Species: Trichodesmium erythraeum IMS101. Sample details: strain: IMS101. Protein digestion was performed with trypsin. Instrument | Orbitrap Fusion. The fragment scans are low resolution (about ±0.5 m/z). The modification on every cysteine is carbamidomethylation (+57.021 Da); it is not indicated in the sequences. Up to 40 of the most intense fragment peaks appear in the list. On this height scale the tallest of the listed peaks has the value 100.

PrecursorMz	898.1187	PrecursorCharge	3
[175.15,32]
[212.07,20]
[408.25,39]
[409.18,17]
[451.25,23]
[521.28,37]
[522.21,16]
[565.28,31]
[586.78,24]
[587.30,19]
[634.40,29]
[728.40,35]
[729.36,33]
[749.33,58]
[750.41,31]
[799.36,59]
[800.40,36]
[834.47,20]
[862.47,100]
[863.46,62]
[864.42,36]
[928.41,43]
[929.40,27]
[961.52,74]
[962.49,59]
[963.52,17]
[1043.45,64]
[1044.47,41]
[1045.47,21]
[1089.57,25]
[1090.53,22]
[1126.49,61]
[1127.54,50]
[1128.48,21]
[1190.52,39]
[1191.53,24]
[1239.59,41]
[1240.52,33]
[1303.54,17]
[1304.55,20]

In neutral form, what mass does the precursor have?
Subtract 1.00728 from the m/z and multiply the result by 3: 2691.334 Da.

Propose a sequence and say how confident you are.
NGVHIIDLVQTAQLM[Oxidation]DEAYNYIR
Certainty: firm

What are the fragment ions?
{"175.15": "y1", "451.25": "y3", "565.28": "y4", "728.40": "y5", "799.36": "y6", "928.41": "y7", "1043.45": "y8", "1190.52": "y9", "1303.54": "y10", "408.25": "b4", "521.28": "b5", "634.40": "b6", "749.33": "b7", "862.47": "b8", "961.52": "b9", "1089.57": "b10", "586.78": "b11-H2O 2+", "834.47": "a8", "522.21": "b5 isotope", "750.41": "b7 isotope", "800.40": "y6 isotope", "863.46": "b8 isotope", "929.40": "y7 isotope", "1044.47": "y8 isotope", "1090.53": "b10 isotope", "1191.53": "y9 isotope"}

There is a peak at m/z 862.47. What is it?
That's b8 at m/z 862.47, in other words the first 8 residues (NGVHIIDL), charge 1+.

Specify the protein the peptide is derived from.
Small ribosomal subunit protein uS2 (rpsB, Q116Q2), residues 36 to 58.

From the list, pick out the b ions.
b4, b5, b6, b7, b8, b9 and b10.

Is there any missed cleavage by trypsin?
Zero missed sites.